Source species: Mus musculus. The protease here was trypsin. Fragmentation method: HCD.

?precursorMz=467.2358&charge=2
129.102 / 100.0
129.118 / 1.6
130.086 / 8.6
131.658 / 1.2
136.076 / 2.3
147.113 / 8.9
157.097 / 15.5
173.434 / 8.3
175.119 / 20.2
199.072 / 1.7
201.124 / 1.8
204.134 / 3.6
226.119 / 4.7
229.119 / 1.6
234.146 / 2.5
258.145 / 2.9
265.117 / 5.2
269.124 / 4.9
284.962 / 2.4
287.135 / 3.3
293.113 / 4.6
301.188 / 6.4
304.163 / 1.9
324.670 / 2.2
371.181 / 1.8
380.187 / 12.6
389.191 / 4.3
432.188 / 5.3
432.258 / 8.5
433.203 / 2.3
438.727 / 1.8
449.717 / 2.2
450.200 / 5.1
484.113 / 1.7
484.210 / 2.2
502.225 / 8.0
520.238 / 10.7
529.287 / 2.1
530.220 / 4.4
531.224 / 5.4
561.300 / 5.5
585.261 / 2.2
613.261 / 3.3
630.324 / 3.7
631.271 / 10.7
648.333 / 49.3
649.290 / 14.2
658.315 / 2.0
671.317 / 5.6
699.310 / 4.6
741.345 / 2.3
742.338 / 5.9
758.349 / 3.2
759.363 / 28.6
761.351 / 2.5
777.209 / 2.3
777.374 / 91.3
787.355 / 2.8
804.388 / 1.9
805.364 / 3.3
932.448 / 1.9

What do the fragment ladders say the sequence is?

For the precursor at m/z 467.2358 in charge state 2+, the neutral mass is 932.457 Da.

From a start of water plus a proton (19.018), the y ions read from the C-terminal end:
y1 147.113: +128.095 = K
y3 432.258: +285.145 = a gap that could be E + R, or V + W
y4 561.300: +129.042 = E
y5 648.333: +87.033 = S
y6 777.374: +129.041 = E
From the final y ion to the whole peptide (MH+): 156.09 = a gap that could be R, or G + V

b series from the N-terminal end, starting value H+ (1.007):
b(n) 157.097: +156.090 = a gap that could be R, or G + V
b(n) 658.315: +501.218 = a stretch that the mass alone does not identify
b(n) 787.355: +129.040 = E
From the end of the b ladder to the whole peptide (MH+, less water): 128.10 = K

From b 658.315, y 432.258 and the neutral mass: 156.10 = R

Result: (156.090 Da)ESEREK, incomplete where a mass is shown.

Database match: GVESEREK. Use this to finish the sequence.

The gap of 156.090 is GV, calculated 156.090.
Peptide mass: 932.456 Da (calculated).

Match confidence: 99%
Explained peaks:
129.102  a2
777.374  y6
648.333  y5
759.363  y6-H2O
157.097  b2
380.187  y6-H2O(2+)
147.113  y1
130.086  y1-NH3
432.258  y3
502.225  internal-ESER
561.300  y4
389.191  y6(2+)
630.324  y5-H2O
258.145  a3
787.355  b7
324.670  y5(2+)
658.315  b6
201.124  internal-VE-CO
438.727  y7(2+)
229.119  internal-VE